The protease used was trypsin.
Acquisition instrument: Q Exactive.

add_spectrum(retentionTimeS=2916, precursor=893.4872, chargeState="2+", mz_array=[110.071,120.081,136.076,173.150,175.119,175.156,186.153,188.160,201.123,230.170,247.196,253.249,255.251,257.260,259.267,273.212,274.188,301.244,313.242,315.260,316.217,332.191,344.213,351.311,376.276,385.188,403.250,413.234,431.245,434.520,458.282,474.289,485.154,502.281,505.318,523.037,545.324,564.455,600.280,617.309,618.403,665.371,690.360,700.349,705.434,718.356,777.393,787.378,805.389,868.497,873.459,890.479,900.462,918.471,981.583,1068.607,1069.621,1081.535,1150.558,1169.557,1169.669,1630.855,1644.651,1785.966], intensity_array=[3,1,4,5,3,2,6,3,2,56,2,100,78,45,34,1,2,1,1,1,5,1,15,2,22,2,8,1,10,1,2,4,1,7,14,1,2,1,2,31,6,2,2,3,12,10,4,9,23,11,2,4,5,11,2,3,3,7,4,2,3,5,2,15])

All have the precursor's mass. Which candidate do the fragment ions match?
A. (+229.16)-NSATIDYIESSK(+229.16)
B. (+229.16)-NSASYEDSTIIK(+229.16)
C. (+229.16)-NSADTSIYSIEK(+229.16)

C

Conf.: 99%
Assignments: 136.076 (Imm-Y), 230.170 (whole tag), 316.217 (a1), 344.213 (b1), 376.276 (y1), 403.250 (a2), 413.234 (b2-18), 431.245 (b2), 474.289 (a3), 502.281 (b3), 505.318 (y2), 600.280 (b4-17), 617.309 (b4), 618.403 (y3), 690.360 (a5), 700.349 (b5-18), 705.434 (y4), 718.356 (b5), 777.393 (a6), 787.378 (b6-18), 805.389 (b6), 868.497 (y5), 890.479 (a7), 900.462 (b7-18), 918.471 (b7), 981.583 (y6), 1068.607 (y7), 1081.535 (b8), 1150.558 (b9-18), 1169.669 (y8), 1785.966 (p)